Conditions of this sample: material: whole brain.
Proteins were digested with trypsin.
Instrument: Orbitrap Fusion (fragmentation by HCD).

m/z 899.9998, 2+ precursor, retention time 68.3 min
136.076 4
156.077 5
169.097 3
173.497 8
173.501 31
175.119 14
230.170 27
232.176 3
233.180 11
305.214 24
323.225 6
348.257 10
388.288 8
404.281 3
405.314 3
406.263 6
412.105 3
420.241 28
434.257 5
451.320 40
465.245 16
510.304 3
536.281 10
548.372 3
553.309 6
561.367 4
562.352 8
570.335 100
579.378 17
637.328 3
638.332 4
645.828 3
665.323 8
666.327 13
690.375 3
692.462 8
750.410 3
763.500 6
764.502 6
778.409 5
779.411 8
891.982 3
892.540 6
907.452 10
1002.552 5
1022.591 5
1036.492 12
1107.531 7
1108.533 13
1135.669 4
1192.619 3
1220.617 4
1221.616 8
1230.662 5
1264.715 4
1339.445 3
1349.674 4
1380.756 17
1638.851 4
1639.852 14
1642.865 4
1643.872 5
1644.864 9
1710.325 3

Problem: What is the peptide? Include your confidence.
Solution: (tmtpro)-C(cam)AELEEALQK(tmtpro)
How sure: 0.99
Not ruled out: none

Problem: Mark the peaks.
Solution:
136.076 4 unassigned
156.077 5 unassigned
169.097 3 unassigned
173.497 8 unassigned
173.501 31 unassigned
175.119 14 unassigned
230.170 27 unassigned
232.176 3 unassigned
233.180 11 unassigned
305.214 24 whole tag
323.225 6 unassigned
348.257 10 unassigned
388.288 8 unassigned
404.281 3 unassigned
405.314 3 unassigned
406.263 6 unassigned
412.105 3 unassigned
420.241 28 unassigned
434.257 5 unassigned
451.320 40 y_1
465.245 16 b_1
510.304 3 unassigned
536.281 10 b_2
548.372 3 unassigned
553.309 6 unassigned
561.367 4 y_2-H2O
562.352 8 y_2-NH3
570.335 100 unassigned
579.378 17 y_2
637.328 3 a_3
638.332 4 unassigned
645.828 3 unassigned
665.323 8 b_3
666.327 13 unassigned
690.375 3 unassigned
692.462 8 y_3
750.410 3 a_4
763.500 6 y_4
764.502 6 unassigned
778.409 5 b_4
779.411 8 unassigned
891.982 3 unassigned
892.540 6 y_5
907.452 10 b_5
1002.552 5 unassigned
1022.591 5 unassigned
1036.492 12 b_6
1107.531 7 b_7
1108.533 13 unassigned
1135.669 4 unassigned
1192.619 3 a_8
1220.617 4 b_8
1221.616 8 unassigned
1230.662 5 unassigned
1264.715 4 unassigned
1339.445 3 unassigned
1349.674 4 unassigned
1380.756 17 unassigned
1638.851 4 unassigned
1639.852 14 unassigned
1642.865 4 unassigned
1643.872 5 unassigned
1644.864 9 unassigned
1710.325 3 unassigned

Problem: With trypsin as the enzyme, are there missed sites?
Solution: Missed cleavages: none.

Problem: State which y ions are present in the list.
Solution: y1, y2, y3, y4 and y5.

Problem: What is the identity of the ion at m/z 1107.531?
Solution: The signal at m/z 1107.531 is annotated b_7: the first 7 residues (CAELEEA), charge 1+.

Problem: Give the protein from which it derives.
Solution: Citron rho-interacting kinase (Cit, E9PSL7), residues 1298 to 1307.